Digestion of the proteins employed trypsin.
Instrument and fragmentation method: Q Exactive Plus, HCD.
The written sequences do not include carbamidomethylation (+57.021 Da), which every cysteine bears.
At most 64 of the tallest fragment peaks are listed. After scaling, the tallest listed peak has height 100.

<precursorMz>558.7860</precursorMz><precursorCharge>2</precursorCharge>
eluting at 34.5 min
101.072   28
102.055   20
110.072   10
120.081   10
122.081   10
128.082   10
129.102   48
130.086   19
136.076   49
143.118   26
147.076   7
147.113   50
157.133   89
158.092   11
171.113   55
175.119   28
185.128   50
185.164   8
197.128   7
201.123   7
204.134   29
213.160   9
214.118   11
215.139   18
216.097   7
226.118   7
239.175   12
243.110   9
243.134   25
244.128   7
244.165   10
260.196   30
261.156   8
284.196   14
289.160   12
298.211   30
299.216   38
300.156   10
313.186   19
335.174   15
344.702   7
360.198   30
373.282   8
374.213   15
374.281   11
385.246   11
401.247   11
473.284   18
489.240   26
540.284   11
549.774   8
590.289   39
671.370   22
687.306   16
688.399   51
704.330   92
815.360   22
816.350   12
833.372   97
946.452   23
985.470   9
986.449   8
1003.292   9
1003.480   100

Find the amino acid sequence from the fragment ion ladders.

Precursor: m/z 558.7860; charge: 2+; neutral mass: 1115.557 Da.

For the y series, read from the C-terminus and start from water plus a proton (19.018):
y1 175.119: +156.101 = R
y2 289.160: +114.041 = N
y3 360.198: +71.038 = A
y4 489.240: +129.042 = E
y5 590.289: +101.049 = T
y6 704.330: +114.041 = N
y7 833.372: +129.042 = E
y8 946.452: +113.080 = L/I
y9 1003.480: +57.028 = G
The whole peptide (MH+) lies 113.08 above the last y ion, matching L/I

b ions, from the N-terminus, starting at a proton (1.007):
b2 171.113: +170.106 = a gap that could be A + V, or G + L/I
b3 284.196: +113.083 = L/I

So the match is IGLENTEANR, and its mass works out to 1115.557 Da. Telling L from I takes more than these masses.

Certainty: 0.99
Interpreted peaks: 175.119 y1 | 289.160 y2 | 360.198 y3 | 489.240 y4 | 590.289 y5 | 704.330 y6 | 833.372 y7 | 946.452 y8 | 1003.480 y9 | 171.113 b2 | 284.196 b3 | 158.092 y1-NH3 | 687.306 y6-NH3 | 815.360 y7-H2O | 816.350 y7-NH3 | 985.470 y9-H2O | 986.449 y9-NH3 | 143.118 a2 | 549.774 precursor-H2O(2+) | 215.139 internal-LE-CO | 216.097 internal-NT | 243.134 internal-LE | 300.156 internal-GLE | 102.055 imm(E)